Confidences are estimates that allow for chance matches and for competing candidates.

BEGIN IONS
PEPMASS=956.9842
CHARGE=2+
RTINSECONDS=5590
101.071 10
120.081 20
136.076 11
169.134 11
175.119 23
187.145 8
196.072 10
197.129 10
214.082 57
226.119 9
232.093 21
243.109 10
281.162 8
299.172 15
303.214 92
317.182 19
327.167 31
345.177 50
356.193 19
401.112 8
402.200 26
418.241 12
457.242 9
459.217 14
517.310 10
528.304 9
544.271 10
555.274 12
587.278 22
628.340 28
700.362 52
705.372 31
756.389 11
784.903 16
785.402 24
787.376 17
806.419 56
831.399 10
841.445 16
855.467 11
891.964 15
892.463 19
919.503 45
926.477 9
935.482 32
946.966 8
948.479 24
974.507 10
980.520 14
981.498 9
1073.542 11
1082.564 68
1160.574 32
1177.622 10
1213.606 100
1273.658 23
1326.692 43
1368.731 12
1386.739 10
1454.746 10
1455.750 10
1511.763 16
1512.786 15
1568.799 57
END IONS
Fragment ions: 101.071 is Imm-Q | 136.076 is Imm-Y | 175.119 is y1 | 214.082 is b2-H2O | 232.093 is b2 | 243.109 is int GGQ | 299.172 is int GQI | 303.214 is y2 | 317.182 is a3 | 327.167 is b3-H2O | 345.177 is b3 | 356.193 is int IGGQ | 402.200 is b4 | 418.241 is y3 | 459.217 is b5 | 517.310 is y4 | 587.278 is b6 | 700.362 is b7 | 705.372 is y6 | 756.389 is y13²⁺ | 784.903 is y14²⁺ | 785.402 is y14²⁺ iso1 | 806.419 is y7 | 831.399 is b8 | 841.445 is y15²⁺ | 891.964 is y16²⁺ | 892.463 is y16²⁺ iso1 | 919.503 is y8 | 948.479 is parent-NH3²⁺ | 1082.564 is y9 | 1213.606 is y10 | 1326.692 is y11 | 1454.746 is y12 | 1455.750 is y12 iso1 | 1511.763 is y13 | 1568.799 is y14
Proposed sequence: (+43.01)-STIGGQIMYLTGMVDKR (0.99)
PTMs: carbamylation on the N-terminus | Elemental formula: C81H137N23O26S2 | Calculated monoisotopic mass: 1911.9547 Da | Matched intensity: 74% | From protein: Eukaryotic peptide chain release factor GTP-binding subunit ERF3A (GSPT1, P15170) | Taxon: Homo sapiens | Measured neutral mass: 1911.954 Da | Order not shown by the fragments: G12-M13

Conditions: Species: Homo sapiens. Sample details: extract: whole proteome; method: triplex SILAC (light/medium/heavy), basic reversed-phase fractionation, Q Exactive; silac mix: light lenalidomide 1 uM, medium lenalidomide 10 uM, heavy DMSO; fraction: 04. Digestion of the proteins employed trypsin. Precursor fragmentation: HCD.